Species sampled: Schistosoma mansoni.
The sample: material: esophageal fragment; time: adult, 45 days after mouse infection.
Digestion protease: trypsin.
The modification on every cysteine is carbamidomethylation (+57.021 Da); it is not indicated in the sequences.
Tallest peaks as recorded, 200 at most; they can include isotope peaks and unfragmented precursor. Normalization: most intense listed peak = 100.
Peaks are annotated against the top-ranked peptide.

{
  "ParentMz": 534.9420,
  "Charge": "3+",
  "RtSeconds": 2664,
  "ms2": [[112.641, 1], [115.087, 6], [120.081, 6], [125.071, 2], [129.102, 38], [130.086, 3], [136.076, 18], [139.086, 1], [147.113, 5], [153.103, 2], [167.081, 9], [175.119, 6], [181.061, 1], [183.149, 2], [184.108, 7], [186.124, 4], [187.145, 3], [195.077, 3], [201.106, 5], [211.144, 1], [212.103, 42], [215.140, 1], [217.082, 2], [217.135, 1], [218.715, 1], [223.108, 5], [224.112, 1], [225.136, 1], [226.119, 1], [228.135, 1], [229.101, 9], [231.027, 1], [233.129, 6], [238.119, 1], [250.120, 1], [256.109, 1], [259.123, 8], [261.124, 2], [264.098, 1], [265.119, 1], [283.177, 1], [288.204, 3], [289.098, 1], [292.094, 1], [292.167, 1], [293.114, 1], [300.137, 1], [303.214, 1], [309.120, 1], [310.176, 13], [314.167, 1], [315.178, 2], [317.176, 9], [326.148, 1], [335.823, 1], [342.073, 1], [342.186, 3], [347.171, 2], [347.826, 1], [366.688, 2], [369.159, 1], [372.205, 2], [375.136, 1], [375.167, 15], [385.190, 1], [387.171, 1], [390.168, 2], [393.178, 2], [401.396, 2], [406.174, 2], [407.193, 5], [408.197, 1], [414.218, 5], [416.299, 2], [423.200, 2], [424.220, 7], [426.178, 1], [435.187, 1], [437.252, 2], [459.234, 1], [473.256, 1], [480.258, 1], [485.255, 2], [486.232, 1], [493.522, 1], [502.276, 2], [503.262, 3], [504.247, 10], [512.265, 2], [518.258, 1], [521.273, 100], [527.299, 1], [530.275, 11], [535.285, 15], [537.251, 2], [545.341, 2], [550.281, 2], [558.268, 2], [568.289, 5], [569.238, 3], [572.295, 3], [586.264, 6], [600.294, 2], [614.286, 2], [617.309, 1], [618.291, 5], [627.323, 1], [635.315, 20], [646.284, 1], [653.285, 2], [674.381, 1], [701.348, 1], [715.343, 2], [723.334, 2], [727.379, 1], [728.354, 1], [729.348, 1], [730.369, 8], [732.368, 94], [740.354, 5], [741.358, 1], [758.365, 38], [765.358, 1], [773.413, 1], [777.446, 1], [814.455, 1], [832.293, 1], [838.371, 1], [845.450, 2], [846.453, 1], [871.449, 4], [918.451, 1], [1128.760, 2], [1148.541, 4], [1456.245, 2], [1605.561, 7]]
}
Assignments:
y1	147.11
y2	310.18
y3	424.22
y4	521.27
y5	635.32
y6	732.37
y6(2+)	366.69
y7	845.45
b2	186.12
b3	372.21
b4	459.23
b5	530.28
b6	627.32
b6(2+)	314.17
b7	758.37
b8	871.45
y1-H2O	129.10
y1-NH3	130.09
y2-H2O	292.17
y3-NH3	407.19
y4-H2O	503.26
y4-NH3	504.25
y5-NH3	618.29
y6-NH3	715.34
b5-H2O	512.27
b7-H2O	740.35
a5	502.28
a7	730.37
int IP-CO	183.15
int PN-CO	184.11
int PM-CO	201.11
int IP	211.14
int PN	212.10
int PM	229.10
int APM	300.14
int NPN	326.15
int PMI	342.19
int PNY	375.17
int SAPM	387.17
int PNPN	423.20
int PNPNY	586.26
immonium Y	136.08
y3-NH3 isotope	408.20
b7-H2O isotope	741.36
y7 isotope	846.45
Putative peptide: GKWSAPMIPNPNYK
Conf.: very high
Modified residues: none | Molecular formula: C74H111N19O19S | Mass error: +1.1 ppm | Share of listed intensity explained: 71% | Cleavages seen: 12 of 13 | Organism: Schistosoma mansoni